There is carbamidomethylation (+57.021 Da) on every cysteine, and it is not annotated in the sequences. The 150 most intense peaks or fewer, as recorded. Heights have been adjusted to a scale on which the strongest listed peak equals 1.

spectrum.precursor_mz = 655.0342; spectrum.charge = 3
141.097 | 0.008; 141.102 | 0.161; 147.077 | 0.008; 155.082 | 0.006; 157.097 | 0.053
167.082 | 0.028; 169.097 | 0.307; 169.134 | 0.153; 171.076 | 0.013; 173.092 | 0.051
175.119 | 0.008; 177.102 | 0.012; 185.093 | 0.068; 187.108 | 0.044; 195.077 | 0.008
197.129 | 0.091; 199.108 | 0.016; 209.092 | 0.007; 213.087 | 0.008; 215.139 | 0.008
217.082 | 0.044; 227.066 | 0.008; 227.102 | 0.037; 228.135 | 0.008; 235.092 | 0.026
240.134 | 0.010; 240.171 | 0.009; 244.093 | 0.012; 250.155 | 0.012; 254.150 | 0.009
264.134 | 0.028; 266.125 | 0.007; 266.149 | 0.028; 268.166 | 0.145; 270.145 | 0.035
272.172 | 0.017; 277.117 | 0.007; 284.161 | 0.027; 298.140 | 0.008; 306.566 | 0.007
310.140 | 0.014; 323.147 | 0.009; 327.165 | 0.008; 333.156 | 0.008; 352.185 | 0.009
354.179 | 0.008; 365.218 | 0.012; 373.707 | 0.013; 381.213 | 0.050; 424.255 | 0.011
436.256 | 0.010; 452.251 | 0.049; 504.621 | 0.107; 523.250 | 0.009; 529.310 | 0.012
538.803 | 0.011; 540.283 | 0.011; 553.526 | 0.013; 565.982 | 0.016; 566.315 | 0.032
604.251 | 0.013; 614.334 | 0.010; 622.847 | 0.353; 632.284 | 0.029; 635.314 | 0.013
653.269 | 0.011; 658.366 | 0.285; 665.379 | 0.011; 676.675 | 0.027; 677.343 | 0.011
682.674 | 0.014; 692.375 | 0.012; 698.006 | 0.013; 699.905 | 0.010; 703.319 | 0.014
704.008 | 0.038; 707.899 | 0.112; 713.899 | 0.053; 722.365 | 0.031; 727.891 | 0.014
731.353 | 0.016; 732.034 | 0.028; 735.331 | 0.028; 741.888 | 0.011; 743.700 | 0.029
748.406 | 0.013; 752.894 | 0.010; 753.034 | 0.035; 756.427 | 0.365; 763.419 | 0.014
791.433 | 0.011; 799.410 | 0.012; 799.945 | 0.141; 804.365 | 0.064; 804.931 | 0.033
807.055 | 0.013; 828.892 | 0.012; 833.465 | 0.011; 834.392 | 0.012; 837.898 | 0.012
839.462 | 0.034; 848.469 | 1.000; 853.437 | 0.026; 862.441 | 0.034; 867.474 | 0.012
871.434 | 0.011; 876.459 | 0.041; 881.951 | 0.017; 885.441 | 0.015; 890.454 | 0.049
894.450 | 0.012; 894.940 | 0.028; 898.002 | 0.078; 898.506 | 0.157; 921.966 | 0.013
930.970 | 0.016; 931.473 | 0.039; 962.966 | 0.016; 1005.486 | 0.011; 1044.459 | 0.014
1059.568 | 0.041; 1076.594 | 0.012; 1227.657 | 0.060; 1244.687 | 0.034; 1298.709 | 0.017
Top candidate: APVPSPVAPAPVPSRRNPPG
Posterior probability: 0.99
PTMs: none | Formula: C88H143N27O24 | Calculated monoisotopic mass: 1962.0799 Da | Precursor error: +0.4 ppm | Intensity explained: 72% | Backbone bonds with an ion: 10 of 19 | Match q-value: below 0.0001 | From protein: Jupiter microtubule associated homolog 1 (Jpt1, P97825) | Position in protein: 127-146 | Residues whose order the peaks leave open: A1-P2, P9-A10, P11-N17, P19-G20
Marked peaks: a2 (141.102), y2-H2O (155.082), int PS-CO (157.097), int PS-H2O (167.082), b2 (169.097), int PV-CO (169.134), y2 (173.092), int PS (185.093), int PV (197.129), int APA (240.134), a3 (240.171), b3-H2O (250.155), int PAP (266.149), b3 (268.166), y3 (270.145), int VPS (284.161), b4 (365.218), int PVPS (381.213), a5 (424.255), int PVAPA (436.256), b5 (452.251), y10^2+ (538.803), y17^3+ (565.982), y17^3+ 13C (566.315), y12-NH3^2+ (614.334), y12^2+ (622.847), y13^2+ (658.366), y14^2+ (707.899), y15^2+ (756.427), y16-NH3^2+ (791.433), y16^2+ (799.945), y17-H2O^2+ (839.462), y17^2+ (848.469), y18^2+ (898.002), y18^2+ 13C (898.506), y10-NH3 (1059.568), y10 (1076.594), y12-NH3 (1227.657), y12 (1244.687), y13-NH3 (1298.709)

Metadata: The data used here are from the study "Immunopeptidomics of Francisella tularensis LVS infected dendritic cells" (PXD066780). No digest: the peptides were measured without adding a protease. Instrument: Q Exactive.